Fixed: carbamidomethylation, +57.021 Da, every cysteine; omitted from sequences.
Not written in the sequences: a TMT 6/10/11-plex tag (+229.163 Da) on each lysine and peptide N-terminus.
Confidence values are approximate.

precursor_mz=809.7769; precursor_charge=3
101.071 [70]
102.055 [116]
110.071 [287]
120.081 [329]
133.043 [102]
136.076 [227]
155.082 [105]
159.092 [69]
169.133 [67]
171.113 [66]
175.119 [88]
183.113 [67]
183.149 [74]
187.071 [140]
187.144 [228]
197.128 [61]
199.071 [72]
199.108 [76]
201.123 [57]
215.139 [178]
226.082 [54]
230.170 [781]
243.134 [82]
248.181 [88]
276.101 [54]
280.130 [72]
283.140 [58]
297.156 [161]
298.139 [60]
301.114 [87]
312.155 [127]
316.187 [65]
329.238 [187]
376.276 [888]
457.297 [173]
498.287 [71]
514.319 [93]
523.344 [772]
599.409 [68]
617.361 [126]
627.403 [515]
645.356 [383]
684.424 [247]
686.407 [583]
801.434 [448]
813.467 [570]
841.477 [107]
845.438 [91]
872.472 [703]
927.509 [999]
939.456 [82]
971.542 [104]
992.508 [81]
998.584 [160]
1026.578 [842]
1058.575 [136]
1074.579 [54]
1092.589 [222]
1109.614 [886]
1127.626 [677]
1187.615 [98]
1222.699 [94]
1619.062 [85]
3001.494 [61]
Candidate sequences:
* VQGLGENVTIESVADYFK (0.99)
Chemical formula: C104[13C]8H177N23[15N]2O34
Intensity explained: 79%
Bonds covered: 17 of 17
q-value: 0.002
Protein: RNA-binding protein FUS (FUS, P35637)
Position in protein: 289-306
Protein's organism: Homo sapiens
Observed mass: 2426.309 Da
Peak labels: {"Imm-Q": 101.071, "Imm-E": 102.055, "Imm-F": 120.081, "Imm-Y": 136.076, "int GL": 171.113, "int VT-18": 183.113, "int GE": 187.071, "int TI-28": 187.144, "int TI-18": 197.128, "int VT": 201.123, "int TI": 215.139, "tag ion": 230.170, "int IE": 243.134, "int GEN": 301.114, "b1": 329.238, "y1": 376.276, "b2": 457.297, "b3": 514.319, "y2": 523.344, "a4": 599.409, "b4": 627.403, "b5": 684.424, "y3": 686.407, "y4": 801.434, "b6": 813.467, "y5": 872.472, "b7": 927.509, "y6": 971.542, "a8": 998.584, "b8": 1026.578, "y7": 1058.575, "b9-18": 1109.614, "b9": 1127.626, "y8": 1187.615, "b10-18": 1222.699}

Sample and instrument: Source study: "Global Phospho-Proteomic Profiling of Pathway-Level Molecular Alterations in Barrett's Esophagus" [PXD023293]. The analysed material came from Homo sapiens. Peptides were produced with trypsin as the protease. Analysis was carried out on Q Exactive HF-X. The peak lists were processed by MaxQuant, which moves fragments of known charge to their 1+ m/z.